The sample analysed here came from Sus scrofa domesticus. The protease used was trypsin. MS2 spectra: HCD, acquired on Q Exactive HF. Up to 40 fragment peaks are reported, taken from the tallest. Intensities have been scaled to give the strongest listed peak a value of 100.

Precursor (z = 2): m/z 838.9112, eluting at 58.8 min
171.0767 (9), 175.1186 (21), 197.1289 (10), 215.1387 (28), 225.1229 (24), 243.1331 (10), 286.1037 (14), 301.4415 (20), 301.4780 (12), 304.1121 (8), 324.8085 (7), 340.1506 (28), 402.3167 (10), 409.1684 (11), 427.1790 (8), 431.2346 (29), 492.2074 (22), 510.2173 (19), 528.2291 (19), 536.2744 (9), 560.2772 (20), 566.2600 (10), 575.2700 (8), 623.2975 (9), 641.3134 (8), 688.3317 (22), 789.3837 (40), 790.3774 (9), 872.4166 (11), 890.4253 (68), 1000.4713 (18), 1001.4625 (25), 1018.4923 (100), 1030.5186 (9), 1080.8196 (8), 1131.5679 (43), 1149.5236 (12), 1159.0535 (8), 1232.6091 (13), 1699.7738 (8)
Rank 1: ELDSTIQTTQEGQAR (99%)
Calculated monoisotopic mass: 1675.8013 Da | Error: +3.9 ppm | Bond coverage: 10 of 14 | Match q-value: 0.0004 | Measured neutral mass: 1675.808 Da | Order taken from the database: E1-L2, D3-S4, G12-A14
Peak annotations: y9+ at 1018.4923, y8+ at 890.4253, y10+ at 1131.5679, y7+ at 789.3837, y4+ at 431.2346, a2+ at 215.1387, b3-H2O+ at 340.1506, y9-NH3+ at 1001.4625, b2-H2O+ at 225.1229, y6+ at 688.3317, y1+ at 175.1186, y5+ at 560.2772, b5-H2O+ at 528.2291, y9-H2O+ at 1000.4713, int(DST-H2O) at 286.1037, y11+ at 1232.6091, y8-H2O+ at 872.4166, b2+ at 243.1331, int(DST) at 304.1121, b6-H2O+ at 641.3134, b4-H2O+ at 427.1790